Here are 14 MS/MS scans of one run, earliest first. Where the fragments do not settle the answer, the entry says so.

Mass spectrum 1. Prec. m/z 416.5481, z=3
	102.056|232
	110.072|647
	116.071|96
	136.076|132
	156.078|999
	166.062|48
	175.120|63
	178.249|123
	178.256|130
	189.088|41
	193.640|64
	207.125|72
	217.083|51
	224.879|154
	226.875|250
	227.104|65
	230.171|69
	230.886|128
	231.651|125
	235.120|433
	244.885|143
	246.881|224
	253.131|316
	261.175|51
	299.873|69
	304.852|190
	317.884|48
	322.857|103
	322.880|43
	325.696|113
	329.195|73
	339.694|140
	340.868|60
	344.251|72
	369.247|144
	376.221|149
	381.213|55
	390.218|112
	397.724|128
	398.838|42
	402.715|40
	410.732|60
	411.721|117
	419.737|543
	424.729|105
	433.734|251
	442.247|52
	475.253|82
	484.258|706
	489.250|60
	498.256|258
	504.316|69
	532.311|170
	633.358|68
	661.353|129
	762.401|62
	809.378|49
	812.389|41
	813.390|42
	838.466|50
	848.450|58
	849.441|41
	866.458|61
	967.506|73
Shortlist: {"(+229.16)-RYETSEPH": "confident"}
Error: +6.4 ppm
Matched intensity: 47%
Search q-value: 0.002
Observed mass: 1246.622 Da
Peak labels: 156.08: y1+ | 110.07: immonium H | 235.12: y2-H2O+ | 253.13: y2+ | 498.26: b6++ | 433.73: b5++ | 102.06: immonium E | 532.31: b2-NH3+ | 339.69: b3++ | 136.08: immonium Y | 661.35: b3-NH3+ | 390.22: b4++ | 424.73: b5-H2O++ | 230.17: cleaved tag | 193.64: b1++ | 762.40: b4-NH3+ | 866.46: b5+ | 489.25: b6-H2O++ | 848.45: b5-H2O+ | 381.21: b4-H2O++ | 838.47: a5+ | 849.44: b5-NH3+

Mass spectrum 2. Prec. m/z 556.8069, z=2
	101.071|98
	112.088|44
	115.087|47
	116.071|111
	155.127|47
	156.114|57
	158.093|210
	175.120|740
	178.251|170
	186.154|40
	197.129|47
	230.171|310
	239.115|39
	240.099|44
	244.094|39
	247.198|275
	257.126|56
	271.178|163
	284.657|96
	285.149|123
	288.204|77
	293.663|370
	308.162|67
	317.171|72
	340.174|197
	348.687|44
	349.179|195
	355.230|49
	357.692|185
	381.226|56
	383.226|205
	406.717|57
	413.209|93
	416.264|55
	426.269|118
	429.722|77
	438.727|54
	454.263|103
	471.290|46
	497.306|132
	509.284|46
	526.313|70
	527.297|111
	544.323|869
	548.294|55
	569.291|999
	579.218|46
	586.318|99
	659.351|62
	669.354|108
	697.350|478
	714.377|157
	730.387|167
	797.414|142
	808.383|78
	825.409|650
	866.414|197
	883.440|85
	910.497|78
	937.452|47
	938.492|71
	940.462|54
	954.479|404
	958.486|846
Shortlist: {"(+229.16)-H(+15.99)ADQQIR": "fairly confident"}
Error: +5.0 ppm
Matched intensity: 61%
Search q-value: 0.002
Observed mass: 1111.599 Da
Peak labels: 569.29: b3+ | 544.32: y4+ | 175.12: y1+ | 825.41: b5+ | 697.35: b4+ | 230.17: cleaved tag | 158.09: y1-NH3+ | 383.23: b1+ | 340.17: b4-H2O++ | 349.18: b4++ | 730.39: y6+ | 271.18: y2-NH3+ | 797.41: a5+ | 426.27: a2+ | 527.30: y4-NH3+ | 669.35: a4+ | 454.26: b2+ | 101.07: immonium Q | 413.21: b5++ | 910.50: a6+ | 808.38: b5-NH3+ | 288.20: y2+ | 938.49: b6+ | 526.31: y4-H2O+ | 659.35: y5+ | 257.13: int QQ | 548.29: p-NH3++ | 416.26: y3+ | 355.23: a1+ | 112.09: immonium R-NH3 | 244.09: int DQ

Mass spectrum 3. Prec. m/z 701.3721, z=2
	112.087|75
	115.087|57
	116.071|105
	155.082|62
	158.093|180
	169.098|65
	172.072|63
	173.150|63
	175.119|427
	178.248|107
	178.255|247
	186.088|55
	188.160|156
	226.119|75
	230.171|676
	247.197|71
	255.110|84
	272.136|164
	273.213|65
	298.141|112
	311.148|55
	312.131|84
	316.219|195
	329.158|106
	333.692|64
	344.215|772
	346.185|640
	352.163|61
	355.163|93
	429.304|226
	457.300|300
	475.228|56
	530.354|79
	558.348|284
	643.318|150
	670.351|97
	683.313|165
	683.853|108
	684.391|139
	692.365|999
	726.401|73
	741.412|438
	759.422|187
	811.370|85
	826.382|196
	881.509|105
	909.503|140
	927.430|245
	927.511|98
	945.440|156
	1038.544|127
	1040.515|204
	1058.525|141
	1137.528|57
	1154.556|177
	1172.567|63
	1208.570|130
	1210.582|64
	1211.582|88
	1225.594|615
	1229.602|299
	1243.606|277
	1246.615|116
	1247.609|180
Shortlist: no confident match
Observed mass: 1400.730 Da

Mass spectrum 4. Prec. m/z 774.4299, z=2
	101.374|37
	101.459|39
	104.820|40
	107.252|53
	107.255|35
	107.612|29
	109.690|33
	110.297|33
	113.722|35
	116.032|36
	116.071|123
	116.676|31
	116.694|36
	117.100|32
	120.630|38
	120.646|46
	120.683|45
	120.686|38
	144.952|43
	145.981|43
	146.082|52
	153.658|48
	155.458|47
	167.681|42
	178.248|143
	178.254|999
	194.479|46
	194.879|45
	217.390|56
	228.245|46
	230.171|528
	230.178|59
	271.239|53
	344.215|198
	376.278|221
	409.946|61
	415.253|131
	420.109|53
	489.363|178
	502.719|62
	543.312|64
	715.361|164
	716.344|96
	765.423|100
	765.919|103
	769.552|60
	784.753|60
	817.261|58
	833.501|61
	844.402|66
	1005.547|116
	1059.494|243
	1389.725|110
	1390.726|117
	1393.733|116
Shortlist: {"(+229.16)-NAQGDQ(+0.98)TNLK(+229.16)": "fairly confident", "(+229.16)-NAQGDQTN(+0.98)LK(+229.16)": "doubtful"}
Error: +6.2 ppm
Matched intensity: 40%
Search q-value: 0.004
Observed mass: 1546.845 Da
Peak labels (top candidate): 230.17: cleaved tag | 1059.49: b8+ | 376.28: y1+ | 344.22: b1+ | 489.36: y2+ | 715.36: b5+ | 415.25: b2+ | 1005.55: y7+ | 765.92: p-NH3++ | 765.42: p-H2O++ | 844.40: b6+ | 543.31: b3+ | 833.50: y5+

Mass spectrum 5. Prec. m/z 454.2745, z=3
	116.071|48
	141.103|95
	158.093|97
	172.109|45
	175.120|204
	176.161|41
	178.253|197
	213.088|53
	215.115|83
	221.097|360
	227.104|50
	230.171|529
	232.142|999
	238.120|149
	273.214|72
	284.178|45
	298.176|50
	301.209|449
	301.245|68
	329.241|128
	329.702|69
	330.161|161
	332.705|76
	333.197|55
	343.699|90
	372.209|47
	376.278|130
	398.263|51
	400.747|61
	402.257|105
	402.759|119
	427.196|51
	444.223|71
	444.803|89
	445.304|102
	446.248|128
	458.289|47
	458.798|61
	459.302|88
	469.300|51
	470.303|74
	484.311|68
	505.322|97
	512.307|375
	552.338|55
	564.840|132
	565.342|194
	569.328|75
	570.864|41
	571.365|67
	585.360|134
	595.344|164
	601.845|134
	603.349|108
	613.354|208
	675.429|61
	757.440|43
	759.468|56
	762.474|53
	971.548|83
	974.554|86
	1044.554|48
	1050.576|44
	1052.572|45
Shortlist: {"(+229.16)-TDK(+229.16)LPDGR via the M+1 peak": "confident"}
Matched intensity: 36%
Observed mass: 1359.802 Da (M+1 peak)
Peak labels: 232.14: y2+ | 230.17: cleaved tag | 175.12: y1+ | 565.34: b6++ iso1 | 564.84: b6++ | 446.25: b2+ | 402.76: b3++ iso1 | 402.26: b3++ | 158.09: y1-NH3+ | 459.30: b4++ iso1 | 215.12: y2-NH3+ | 444.22: y4+ | 458.80: b4++ | 427.20: y4-NH3+

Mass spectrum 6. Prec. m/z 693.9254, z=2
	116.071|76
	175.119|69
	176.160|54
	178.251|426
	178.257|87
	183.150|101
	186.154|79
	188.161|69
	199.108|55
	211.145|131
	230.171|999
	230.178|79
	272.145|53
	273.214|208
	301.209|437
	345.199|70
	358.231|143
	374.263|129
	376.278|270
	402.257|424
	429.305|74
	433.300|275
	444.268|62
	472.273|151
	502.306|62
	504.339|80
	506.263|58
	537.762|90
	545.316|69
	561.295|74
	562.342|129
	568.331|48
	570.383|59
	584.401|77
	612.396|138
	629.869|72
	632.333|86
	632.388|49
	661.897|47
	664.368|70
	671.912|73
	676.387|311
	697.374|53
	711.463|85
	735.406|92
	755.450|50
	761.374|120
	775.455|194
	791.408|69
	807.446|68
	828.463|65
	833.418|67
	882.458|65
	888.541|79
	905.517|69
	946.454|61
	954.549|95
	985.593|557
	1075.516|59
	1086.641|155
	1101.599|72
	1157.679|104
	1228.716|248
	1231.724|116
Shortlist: {"(+229.16)-ATPIVNEGK(+229.16)": "confident"}
Error: +5.6 ppm
Matched intensity: 57%
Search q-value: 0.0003
Observed mass: 1385.836 Da
Peak labels: 230.17: cleaved tag | 985.59: y7+ | 301.21: b1+ | 402.26: b2+ | 676.39: y4+ | 433.30: y2+ | 376.28: y1+ | 273.21: a1+ | 775.46: y5+ | 1086.64: y8+ | 612.40: b4+ | 211.15: int PI | 562.34: y3+ | 374.26: a2+ | 183.15: int PI-CO | 954.55: b7+ | 711.46: b5+ | 888.54: y6+ | 584.40: a4+ | 545.32: y3-NH3+ | 199.11: int TP

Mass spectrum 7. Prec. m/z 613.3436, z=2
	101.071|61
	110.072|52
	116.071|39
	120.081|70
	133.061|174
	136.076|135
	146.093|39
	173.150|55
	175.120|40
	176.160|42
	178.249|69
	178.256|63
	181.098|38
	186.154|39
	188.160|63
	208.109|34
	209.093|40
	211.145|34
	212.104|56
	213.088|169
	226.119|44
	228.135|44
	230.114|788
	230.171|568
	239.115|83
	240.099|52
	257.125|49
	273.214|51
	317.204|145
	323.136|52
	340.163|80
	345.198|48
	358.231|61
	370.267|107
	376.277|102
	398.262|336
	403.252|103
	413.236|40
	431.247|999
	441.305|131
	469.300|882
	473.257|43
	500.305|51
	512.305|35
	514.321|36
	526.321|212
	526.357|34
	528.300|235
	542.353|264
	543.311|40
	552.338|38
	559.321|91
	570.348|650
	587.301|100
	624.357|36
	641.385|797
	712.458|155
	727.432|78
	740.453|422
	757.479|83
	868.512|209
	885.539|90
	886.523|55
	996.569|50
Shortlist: {"(+229.16)-SNPLVQQPN": "confident"}
Error: +5.0 ppm
Matched intensity: 54%
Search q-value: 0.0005
Observed mass: 1224.673 Da
Peak labels: 431.25: b2+ | 641.39: b4+ | 230.11: y2+ | 230.17: cleaved tag | 740.45: b5+ | 528.30: b3+ | 868.51: b6+ | 133.06: y1+ | 213.09: y2-NH3+ | 712.46: a5+ | 317.20: b1+ | 403.25: a2+ | 340.16: y3-H2O+ | 101.07: immonium Q | 212.10: y2-H2O+ | 500.31: a3+ | 996.57: b7+ | 257.13: int QQ | 228.14: int VQ | 226.12: int QP | 413.24: b2-H2O+ | 624.36: b4-NH3+ | 211.15: int PL

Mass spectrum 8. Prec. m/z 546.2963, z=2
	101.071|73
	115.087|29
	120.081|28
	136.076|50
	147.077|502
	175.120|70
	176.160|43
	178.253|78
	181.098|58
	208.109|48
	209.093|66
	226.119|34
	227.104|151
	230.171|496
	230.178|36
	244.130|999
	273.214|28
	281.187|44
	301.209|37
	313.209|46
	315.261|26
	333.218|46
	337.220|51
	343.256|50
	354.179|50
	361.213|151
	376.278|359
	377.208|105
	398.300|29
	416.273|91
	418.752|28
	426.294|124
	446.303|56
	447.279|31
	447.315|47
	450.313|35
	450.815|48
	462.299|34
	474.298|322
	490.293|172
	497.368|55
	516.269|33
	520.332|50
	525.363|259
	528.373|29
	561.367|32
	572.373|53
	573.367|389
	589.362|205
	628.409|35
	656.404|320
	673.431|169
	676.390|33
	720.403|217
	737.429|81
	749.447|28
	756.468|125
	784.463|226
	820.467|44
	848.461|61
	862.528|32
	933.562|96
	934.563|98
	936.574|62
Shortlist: {"(+229.16)-MLVM(+15.99)QPQ": "fairly confident", "(+229.16)-M(+15.99)LVMQPQ": "doubtful"}
Error: +5.7 ppm
Matched intensity: 55%
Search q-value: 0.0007
Observed mass: 1090.578 Da
Peak labels (top candidate): 244.13: y2+ | 147.08: y1+ | 230.17: cleaved tag | 573.37: b3+ | 474.30: b2+ | 656.40: b4-CH4SO+ | 784.46: b5-CH4SO+ | 720.40: b4+ | 361.21: b1+ | 227.10: y2-NH3+ | 101.07: immonium Q | 848.46: b5+ | 446.30: a2+ | 354.18: y3-H2O+ | 333.22: a1+ | 820.47: a5+ | 226.12: y2-H2O+

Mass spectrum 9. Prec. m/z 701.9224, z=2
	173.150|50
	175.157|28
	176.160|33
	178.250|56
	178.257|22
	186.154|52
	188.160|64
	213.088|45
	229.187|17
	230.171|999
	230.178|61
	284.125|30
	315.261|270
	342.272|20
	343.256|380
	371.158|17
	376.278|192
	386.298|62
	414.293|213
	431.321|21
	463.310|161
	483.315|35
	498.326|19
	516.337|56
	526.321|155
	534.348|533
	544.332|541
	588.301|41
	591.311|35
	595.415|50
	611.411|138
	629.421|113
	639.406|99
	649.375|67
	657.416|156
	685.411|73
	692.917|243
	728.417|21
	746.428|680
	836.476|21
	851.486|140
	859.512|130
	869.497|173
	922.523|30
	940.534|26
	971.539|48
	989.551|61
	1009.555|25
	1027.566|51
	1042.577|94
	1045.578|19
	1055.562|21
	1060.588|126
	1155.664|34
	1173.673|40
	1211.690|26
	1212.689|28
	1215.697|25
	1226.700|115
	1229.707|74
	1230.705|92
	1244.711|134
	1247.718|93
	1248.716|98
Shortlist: unidentified
Observed mass: 1401.830 Da

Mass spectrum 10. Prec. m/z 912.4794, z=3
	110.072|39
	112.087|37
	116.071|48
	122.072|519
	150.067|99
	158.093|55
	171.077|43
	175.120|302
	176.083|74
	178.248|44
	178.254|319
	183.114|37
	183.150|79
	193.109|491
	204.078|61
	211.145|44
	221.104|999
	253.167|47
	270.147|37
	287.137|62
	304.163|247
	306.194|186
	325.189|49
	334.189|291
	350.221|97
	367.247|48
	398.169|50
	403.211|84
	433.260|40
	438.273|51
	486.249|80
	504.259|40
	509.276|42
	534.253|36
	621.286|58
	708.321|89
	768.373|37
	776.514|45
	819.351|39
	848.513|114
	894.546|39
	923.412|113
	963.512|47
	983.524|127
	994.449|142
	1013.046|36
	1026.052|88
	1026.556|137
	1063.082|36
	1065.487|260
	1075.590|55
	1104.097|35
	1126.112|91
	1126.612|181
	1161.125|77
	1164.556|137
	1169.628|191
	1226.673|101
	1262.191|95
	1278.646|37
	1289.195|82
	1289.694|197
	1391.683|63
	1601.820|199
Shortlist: unassigned
Observed mass: 2734.416 Da

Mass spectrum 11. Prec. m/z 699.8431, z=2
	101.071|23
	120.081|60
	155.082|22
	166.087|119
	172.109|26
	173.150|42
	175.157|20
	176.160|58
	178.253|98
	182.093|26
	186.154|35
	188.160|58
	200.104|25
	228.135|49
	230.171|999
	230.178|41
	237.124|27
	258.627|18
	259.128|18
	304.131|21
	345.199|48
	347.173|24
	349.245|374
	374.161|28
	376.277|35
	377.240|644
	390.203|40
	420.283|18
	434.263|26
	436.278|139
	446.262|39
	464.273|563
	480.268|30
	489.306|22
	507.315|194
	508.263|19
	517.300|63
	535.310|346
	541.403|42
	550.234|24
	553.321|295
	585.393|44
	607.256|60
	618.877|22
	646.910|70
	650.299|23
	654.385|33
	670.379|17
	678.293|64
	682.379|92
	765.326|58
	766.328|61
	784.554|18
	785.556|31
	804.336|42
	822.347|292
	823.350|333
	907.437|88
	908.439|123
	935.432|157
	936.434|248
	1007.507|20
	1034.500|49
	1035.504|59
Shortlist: {"(+229.16)-C(+57.02)C(+57.02)GASGLVQAF": "fairly confident"}
Error: +5.9 ppm
Matched intensity: 32%
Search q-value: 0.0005
Observed mass: 1397.672 Da
Peak labels: 230.17: cleaved tag | 822.35: b6+ | 935.43: b7+ | 166.09: y1+ | 907.44: a7+ | 678.29: b4+ | 607.26: b3+ | 120.08: immonium F | 1035.50: b8+ iso1 | 765.33: b5+ | 1034.50: b8+ | 804.34: b6-H2O+ | 390.20: b1+ | 237.12: y2+ | 347.17: y3-H2O+ | 550.23: b2+ | 650.30: a4+ | 101.07: immonium Q

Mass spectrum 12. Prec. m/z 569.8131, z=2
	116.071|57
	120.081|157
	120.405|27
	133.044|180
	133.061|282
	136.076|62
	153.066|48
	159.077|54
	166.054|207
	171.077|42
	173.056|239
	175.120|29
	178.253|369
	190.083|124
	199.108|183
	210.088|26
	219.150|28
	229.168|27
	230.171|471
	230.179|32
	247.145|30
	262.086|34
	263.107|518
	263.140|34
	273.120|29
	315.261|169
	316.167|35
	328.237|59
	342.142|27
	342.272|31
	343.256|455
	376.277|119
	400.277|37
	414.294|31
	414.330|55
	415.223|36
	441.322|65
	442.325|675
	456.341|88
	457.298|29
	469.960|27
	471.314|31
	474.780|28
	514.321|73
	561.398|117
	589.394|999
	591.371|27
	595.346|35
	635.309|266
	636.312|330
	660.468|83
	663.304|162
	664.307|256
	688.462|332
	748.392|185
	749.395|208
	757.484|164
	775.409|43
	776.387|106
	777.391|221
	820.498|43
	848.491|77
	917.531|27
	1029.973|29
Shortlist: {"(+229.16)-IVFVC(+57.02)TGN": "confident"}
Error: +5.4 ppm
Matched intensity: 51%
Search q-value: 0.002
Observed mass: 1137.612 Da
Peak labels: 589.39: b3+ | 442.33: b2+ | 230.17: cleaved tag | 343.26: b1+ | 688.46: b4+ | 133.06: y1+ | 173.06: y2-NH3+ | 133.04: immonium C(cam) | 315.26: a1+ | 120.08: immonium F | 190.08: y2+ | 561.40: a3+ | 660.47: a4+ | 848.49: b5+ | 414.33: a2+ | 159.08: int TG | 820.50: a5+ | 262.09: int C(+57.02)T | 247.15: int VF | 273.12: y3-H2O+ | 219.15: int VF-CO

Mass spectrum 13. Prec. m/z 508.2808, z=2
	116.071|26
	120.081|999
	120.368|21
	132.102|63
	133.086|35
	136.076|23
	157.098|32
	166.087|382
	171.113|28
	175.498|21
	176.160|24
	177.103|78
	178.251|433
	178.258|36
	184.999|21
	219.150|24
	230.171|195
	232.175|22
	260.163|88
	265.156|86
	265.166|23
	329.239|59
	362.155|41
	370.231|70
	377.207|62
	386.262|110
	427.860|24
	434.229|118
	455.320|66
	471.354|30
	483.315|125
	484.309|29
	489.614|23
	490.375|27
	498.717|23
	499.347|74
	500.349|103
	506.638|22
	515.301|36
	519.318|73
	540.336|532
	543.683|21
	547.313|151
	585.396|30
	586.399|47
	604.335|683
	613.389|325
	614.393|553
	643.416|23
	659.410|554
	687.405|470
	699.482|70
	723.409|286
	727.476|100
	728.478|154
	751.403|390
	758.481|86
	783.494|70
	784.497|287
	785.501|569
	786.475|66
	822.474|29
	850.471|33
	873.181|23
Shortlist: {"(+229.16)-M(+15.99)GLGFVF": "confident"}
Error: +5.8 ppm
Matched intensity: 51%
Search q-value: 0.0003
Observed mass: 1014.547 Da
Peak labels: 120.08: immonium F | 604.34: b4+ | 540.34: b4-CH4SO+ | 687.41: b5-CH4SO+ | 751.40: b5+ | 166.09: y1+ | 723.41: a5+ | 230.17: cleaved tag | 547.31: b3+ | 483.32: b3-CH4SO+ | 434.23: b2+ | 265.16: y2+ | 519.32: a3+ | 370.23: b2-CH4SO+ | 786.48: b6-CH4SO+ | 377.21: b1+ | 850.47: b6+ | 822.47: a6+

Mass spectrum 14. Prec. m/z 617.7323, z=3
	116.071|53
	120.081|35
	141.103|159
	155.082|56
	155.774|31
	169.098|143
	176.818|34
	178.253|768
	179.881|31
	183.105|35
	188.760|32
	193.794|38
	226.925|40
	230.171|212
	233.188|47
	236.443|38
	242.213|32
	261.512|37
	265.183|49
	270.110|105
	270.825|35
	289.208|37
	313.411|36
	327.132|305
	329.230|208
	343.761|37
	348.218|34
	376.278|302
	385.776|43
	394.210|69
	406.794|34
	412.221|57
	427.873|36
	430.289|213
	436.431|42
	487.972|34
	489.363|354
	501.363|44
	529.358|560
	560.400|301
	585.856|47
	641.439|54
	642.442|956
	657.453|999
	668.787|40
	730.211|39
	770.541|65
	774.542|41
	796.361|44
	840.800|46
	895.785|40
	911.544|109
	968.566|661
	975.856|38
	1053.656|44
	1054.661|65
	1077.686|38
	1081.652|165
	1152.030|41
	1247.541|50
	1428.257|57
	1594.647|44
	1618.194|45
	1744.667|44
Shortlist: {"(+229.16)-SLVLPGDGLLPALK(+229.16)": "confident"}
Error: +5.6 ppm
Matched intensity: 71%
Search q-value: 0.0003
Observed mass: 1850.175 Da
Peak labels: 657.45: y4+ | 642.44: b4+ | 968.57: b8+ | 529.36: b3+ | 489.36: y2+ | 327.13: int PGDG | 376.28: y1+ | 560.40: y3+ | 430.29: b2+ | 230.17: cleaved tag | 329.23: y4++ | 1081.65: b9+ | 141.10: int PA-CO | 169.10: int PA | 911.54: b7+ | 270.11: int PGD | 770.54: y5+ | 155.08: int PG | 501.36: a3+ | 1053.66: a9+ | 385.78: y5++ | 289.21: a1+

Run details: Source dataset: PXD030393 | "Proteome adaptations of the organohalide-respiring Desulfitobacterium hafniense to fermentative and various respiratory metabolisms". The biological material was derived from Desulfitobacterium hafniense DCB-2. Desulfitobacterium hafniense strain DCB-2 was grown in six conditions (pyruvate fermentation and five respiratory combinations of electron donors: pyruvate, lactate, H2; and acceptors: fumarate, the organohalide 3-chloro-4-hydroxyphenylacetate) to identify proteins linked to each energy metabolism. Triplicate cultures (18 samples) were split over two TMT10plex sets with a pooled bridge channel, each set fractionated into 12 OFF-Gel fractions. Sample conditions: strain: DCB-2; material: cells; extract: OFF-Gel peptide fraction; fraction: 06. Digestion was done with trypsin. Fragment spectra were generated by HCD and measured on Orbitrap Fusion Lumos.